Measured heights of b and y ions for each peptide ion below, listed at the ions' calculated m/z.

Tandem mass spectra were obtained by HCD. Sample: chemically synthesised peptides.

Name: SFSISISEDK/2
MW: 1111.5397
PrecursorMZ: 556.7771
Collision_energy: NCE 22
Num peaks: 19
147.113 1 y1
235.108 52 b2
262.140 3 y2
322.140 17 b3
391.182 3 y3
396.211 1 y7 2+
435.224 5 b4
439.727 5 y8 2+
478.214 13 y4
513.261 4 y9 2+
522.256 3 b5
591.298 10 y5
635.340 1 b6
678.330 52 y6
722.372 1 b7
791.415 18 y7
878.447 100 y8
966.441 1 b9
1025.515 1 y9

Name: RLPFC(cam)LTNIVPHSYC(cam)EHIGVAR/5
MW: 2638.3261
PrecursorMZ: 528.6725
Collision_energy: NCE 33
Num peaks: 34
175.119 7 y1
184.126 8 b3 2+
246.156 2 y2
257.660 2 b4 2+
270.192 51 b2
326.698 3 y6 2+
337.676 7 b5 2+
345.224 3 y3
367.245 7 b3
394.218 3 b6 2+
402.246 25 y4
443.544 10 y11 3+
444.742 7 b7 2+
471.235 4 y8 2+
475.895 28 y12 3+
508.917 5 y13 3+
514.314 63 b4
515.330 28 y5
552.766 2 y9 2+
584.626 3 y15 3+
596.282 16 y10 2+
618.309 7 y16 3+
652.389 7 y6
664.812 29 y11 2+
674.344 36 b5
713.338 100 y12 2+
762.872 22 y13 2+
781.432 2 y7
787.428 8 b6
819.414 7 y14 2+
941.462 4 y8
1104.526 4 y9
1191.557 17 y10
1425.669 4 y12

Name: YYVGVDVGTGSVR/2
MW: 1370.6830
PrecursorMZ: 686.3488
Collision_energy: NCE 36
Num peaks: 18
175.119 22 y1
274.187 4 y2
327.134 90 b2
338.193 1 y7 2+
361.219 3 y3
418.241 10 y4
426.202 4 b3
483.224 6 b4
519.289 9 y5
576.310 58 y6
582.292 1 b5
675.378 83 y7
697.319 1 b6
790.405 65 y8
889.474 15 y9
946.495 100 y10
1045.564 58 y11
1208.627 4 y12

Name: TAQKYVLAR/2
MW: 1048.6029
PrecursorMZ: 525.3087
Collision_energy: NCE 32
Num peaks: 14
173.092 19 b2
175.119 17 y1
246.156 7 y2
301.151 6 b3
359.240 16 y3
375.237 5 y6 2+
429.246 3 b4
439.266 6 y7 2+
458.309 32 y4
474.785 17 y8 2+
592.309 5 b5
621.372 100 y5
749.467 62 y6
877.525 29 y7

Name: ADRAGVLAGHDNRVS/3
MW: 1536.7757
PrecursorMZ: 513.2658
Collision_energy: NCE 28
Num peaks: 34
106.050 5 y1
187.071 2 b2
205.118 2 y2
238.135 1 y4 2+
285.653 3 b6 2+
342.195 10 b7 2+
343.172 4 b3
361.219 2 y3
364.178 100 y6 2+
377.714 6 b8 2+
392.688 64 y7 2+
406.225 2 b9 2+
414.210 1 b4
428.207 42 y8 2+
471.231 5 b5
474.754 29 b10 2+
475.262 57 y4
484.749 16 y9 2+
532.268 49 b11 2+
534.283 1 y10 2+
562.794 4 y11 2+
570.299 51 b6
589.289 2 b12 2+
590.289 65 y5
598.313 7 y12 2+
667.340 4 b13 2+
683.383 34 b7
716.874 2 b14 2+
727.348 15 y6
754.421 21 b8
784.370 33 y7
811.442 39 b9
855.407 18 y8
968.491 1 y9

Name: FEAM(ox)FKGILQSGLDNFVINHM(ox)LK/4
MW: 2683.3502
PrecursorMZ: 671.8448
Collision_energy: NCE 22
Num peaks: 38
147.113 2 y1
260.197 2 y2
277.118 47 b2
348.155 6 b3
386.213 1 y6 2+
435.747 1 y7 2+
470.733 5 b8 2+
495.191 4 b4
501.926 3 y13 3+
527.276 12 b9 2+
544.291 2 y4
544.612 8 y14 3+
566.303 3 y9 2+
582.307 13 y15 3+
591.305 14 b10 2+
623.816 7 y10 2+
634.821 6 b11 2+
642.259 2 b5
658.334 9 y5
663.332 22 b12 2+
680.358 5 y11 2+
681.707 2 y18 3+
708.869 20 y12 2+
730.729 11 y19 3+
752.385 43 y13 2+
771.418 10 y6
779.741 12 y20 3+
803.420 100 y21 3+
816.414 24 y14 2+
834.409 4 b15 2+
846.435 10 y22 3+
846.755 13 b22 3+
870.487 5 y7
872.956 7 y15 2+
907.943 5 b16 2+
940.460 9 b8
958.009 4 y17 2+
1053.544 4 b9

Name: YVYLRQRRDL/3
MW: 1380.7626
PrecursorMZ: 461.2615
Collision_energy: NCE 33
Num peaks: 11
132.102 11 y1
247.129 3 y2
263.139 30 b2
403.230 9 y3
412.227 6 b6 2+
422.249 6 y6 2+
426.202 5 b3
478.791 13 y7 2+
560.323 100 y8 2+
568.328 6 b8 2+
609.857 69 y9 2+

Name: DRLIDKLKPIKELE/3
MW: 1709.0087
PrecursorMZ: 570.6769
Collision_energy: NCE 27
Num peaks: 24
148.060 23 y1
261.145 18 y2
272.135 2 b2
364.713 9 y6 2+
390.187 2 y3
427.758 10 b7 2+
428.761 15 y7 2+
485.303 5 y8 2+
491.806 100 b8 2+
498.303 4 b4
518.282 7 y4
540.332 4 b9 2+
549.350 32 y9 2+
596.874 9 b10 2+
613.330 32 b5
631.366 2 y5
660.922 17 b11 2+
725.443 26 b12 2+
728.419 66 y6
741.425 17 b6
781.985 17 b13 2+
854.509 22 b7
856.514 11 y7
982.604 4 b8

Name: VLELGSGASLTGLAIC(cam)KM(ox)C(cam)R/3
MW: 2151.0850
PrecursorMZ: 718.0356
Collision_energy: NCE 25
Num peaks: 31
175.119 1 y1
213.160 59 b2
335.150 1 y2
342.202 49 b3
442.201 1 y6 2+
455.286 9 b4
477.720 1 y7 2+
482.185 1 y3
512.308 3 b5
562.772 2 y9 2+
599.340 2 b6
610.280 1 y4
613.296 5 y10 2+
656.361 1 b7
669.838 4 y11 2+
713.354 16 y12 2+
727.398 1 b8
748.873 7 y13 2+
770.311 3 y5
777.383 23 y14 2+
820.899 25 y15 2+
849.410 100 y16 2+
883.395 2 y6
905.952 52 y17 2+
954.432 3 y7
970.474 60 y18 2+
1027.016 4 y19 2+
1067.516 1 y8
1124.537 3 y9
1225.585 2 y10
1425.701 1 y12

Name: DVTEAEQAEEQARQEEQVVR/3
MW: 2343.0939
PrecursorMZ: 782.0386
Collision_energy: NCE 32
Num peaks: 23
175.119 11 y1
215.103 28 b2
274.187 1 y2
316.150 10 b3
373.256 1 y3
445.193 5 b4
501.314 7 y4
516.230 4 b5
522.283 1 y8 2+
557.802 4 y9 2+
621.831 10 y10 2+
630.357 5 y5
645.273 2 b6
686.352 16 y11 2+
750.874 24 y12 2+
759.400 2 y6
786.392 45 y13 2+
850.422 45 y14 2+
887.458 4 y7
914.943 61 y15 2+
950.461 100 y16 2+
1014.983 40 y17 2+
1065.506 62 y18 2+